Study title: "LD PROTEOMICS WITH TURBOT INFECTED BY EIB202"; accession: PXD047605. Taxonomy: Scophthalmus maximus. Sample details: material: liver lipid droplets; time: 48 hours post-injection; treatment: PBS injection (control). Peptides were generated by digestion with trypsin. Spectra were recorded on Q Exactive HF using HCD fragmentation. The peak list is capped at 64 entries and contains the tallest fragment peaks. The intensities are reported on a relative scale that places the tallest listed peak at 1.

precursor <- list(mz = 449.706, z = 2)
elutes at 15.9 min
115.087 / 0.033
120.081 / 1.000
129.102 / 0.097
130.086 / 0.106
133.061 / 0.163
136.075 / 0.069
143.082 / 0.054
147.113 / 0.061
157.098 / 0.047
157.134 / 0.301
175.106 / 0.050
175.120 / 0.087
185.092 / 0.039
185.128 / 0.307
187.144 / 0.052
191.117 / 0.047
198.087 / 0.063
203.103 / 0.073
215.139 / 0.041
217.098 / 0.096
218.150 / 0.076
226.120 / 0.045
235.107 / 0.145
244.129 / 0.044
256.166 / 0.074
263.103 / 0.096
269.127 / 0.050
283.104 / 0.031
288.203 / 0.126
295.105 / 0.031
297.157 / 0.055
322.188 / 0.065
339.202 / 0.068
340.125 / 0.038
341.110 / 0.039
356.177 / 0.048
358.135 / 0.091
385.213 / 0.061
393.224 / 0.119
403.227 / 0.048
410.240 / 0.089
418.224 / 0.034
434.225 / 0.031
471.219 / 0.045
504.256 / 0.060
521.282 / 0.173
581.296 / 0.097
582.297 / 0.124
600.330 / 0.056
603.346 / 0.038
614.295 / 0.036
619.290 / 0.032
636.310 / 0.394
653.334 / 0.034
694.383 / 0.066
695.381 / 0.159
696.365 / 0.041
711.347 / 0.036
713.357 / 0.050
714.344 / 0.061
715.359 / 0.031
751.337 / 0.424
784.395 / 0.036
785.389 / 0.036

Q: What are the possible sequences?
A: FDDQAFR
Certainty: 0.99
Not ruled out: none

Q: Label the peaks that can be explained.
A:
120.081	imm(F)
175.120	y1
235.107	a2
263.103	b2
322.188	y2
393.224	y3
504.256	y4-NH3
521.282	y4
636.310	y5
751.337	y6

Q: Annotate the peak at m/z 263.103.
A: What appears at m/z 263.103 is b2, namely the first 2 residues (FD), charge 1+.

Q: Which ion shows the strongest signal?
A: m/z 120.081: imm(F), the immonium ion of phenylalanine.

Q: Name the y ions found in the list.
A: y1, y2, y3, y4, y5 and y6.

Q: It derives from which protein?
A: Putative EMILIN-1-like (SMAX5B_007981, A0A2U9BAV3), residues 479 to 485; the same sequence is also encoded elsewhere (other genes: 3).